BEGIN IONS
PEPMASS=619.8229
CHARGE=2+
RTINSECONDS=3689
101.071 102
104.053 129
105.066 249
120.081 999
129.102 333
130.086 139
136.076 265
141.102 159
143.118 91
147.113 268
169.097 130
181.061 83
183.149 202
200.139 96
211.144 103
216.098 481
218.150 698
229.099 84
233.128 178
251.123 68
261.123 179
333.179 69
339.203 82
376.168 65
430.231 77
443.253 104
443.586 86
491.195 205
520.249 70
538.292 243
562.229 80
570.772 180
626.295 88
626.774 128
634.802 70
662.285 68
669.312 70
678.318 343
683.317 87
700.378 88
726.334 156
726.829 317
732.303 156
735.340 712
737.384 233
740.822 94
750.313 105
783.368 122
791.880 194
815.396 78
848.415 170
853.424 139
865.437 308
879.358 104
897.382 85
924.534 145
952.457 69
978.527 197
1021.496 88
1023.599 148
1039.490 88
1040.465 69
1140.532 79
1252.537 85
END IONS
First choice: YPIQGYALDAK
How sure: firm
Close rivals: nothing close
Modified residues: none
Formula: C58H87N13O17
Bonds covered: 7 of 10
Neutral mass: 1237.631 Da
Residues whose order the peaks leave open: G5-L8
Peaks accounted for:
147.113,y1
218.150,y2
333.179,y3
737.384,y7
865.437,y8
978.527,y9
538.292,y10^2
261.123,b2
1021.496,b9
129.102,y1-H2O
130.086,y1-NH3
200.139,y2-H2O
848.415,y8-NH3
233.128,a2
339.203,internal PIQ
101.071,imm(Q)
136.076,imm(Y)
Likely also present: APMFDTSFINSQTSHDRNPDAK, charge 4, m/z 620.54; its peaks: b2 169.097, y4 430.231, b5 562.229, y6 700.378, b7 750.313, y7 815.396, b8 897.382, y8 952.457, y9 1039.490, y10 1140.532

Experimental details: Digestion protease: trypsin. Spectra were acquired by HCD fragmentation; the instrument was Orbitrap Exploris 480.